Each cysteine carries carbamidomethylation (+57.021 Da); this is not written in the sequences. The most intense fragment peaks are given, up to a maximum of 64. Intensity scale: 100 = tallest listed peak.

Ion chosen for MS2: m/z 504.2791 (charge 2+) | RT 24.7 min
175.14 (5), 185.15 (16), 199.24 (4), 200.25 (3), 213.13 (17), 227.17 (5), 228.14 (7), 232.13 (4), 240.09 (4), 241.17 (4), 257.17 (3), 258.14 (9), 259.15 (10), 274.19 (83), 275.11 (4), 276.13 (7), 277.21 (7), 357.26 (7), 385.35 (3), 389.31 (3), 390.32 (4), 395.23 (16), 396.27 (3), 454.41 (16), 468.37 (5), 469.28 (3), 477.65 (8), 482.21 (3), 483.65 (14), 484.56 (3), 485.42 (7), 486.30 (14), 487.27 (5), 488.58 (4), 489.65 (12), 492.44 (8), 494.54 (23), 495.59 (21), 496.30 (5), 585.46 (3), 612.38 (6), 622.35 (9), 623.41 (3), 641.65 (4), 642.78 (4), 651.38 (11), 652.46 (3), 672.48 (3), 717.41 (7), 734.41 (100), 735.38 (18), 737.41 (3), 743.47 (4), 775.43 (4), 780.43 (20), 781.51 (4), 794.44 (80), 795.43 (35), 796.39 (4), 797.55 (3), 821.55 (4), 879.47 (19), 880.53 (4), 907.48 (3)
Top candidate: KVEYVDVR
Certainty: 0.99
Competing matches: -
Formula: C45H74N12O14 | Calculated monoisotopic mass: 1006.5447 Da | Share of listed intensity explained: 40% | Backbone bonds with an ion: 6 of 7 | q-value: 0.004 | Protein: Glutamine synthetase (glnA1, P9WN39) | Protein positions: 17-24 | Observed mass: 1006.544 Da | Order not shown by the fragments: Y4-V5
Peak assignments: [(175.14, "y1"), (228.14, "b2"), (257.17, "y2-NH3"), (274.19, "y2"), (357.26, "b3"), (389.31, "y3"), (651.38, "y5"), (652.46, "y5+i"), (717.41, "b6-NH3"), (734.41, "b6"), (735.38, "b6+i"), (780.43, "y6"), (781.51, "y6+i"), (879.47, "y7"), (880.53, "y7+i")]

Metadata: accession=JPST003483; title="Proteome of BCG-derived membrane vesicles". The sample is from Mycobacterium tuberculosis variant bovis BCG. The proteomes of membrane vesicles (extracellular vesicles) from Mycobacterium bovis BCG were compared between two culture conditions: static culture in Sauton's medium, used for vaccine production, and planktonic culture in Mueller-Hinton II broth. Two samples came from each condition. The sample: strain: BCG; material: membrane vesicles; extract: SDS-PAGE in-gel tryptic digest. Enzymatic digestion was performed using trypsin. The peptides were measured on LTQ Orbitrap Velos Pro. Expect fragment mass errors of up to 0.5 m/z.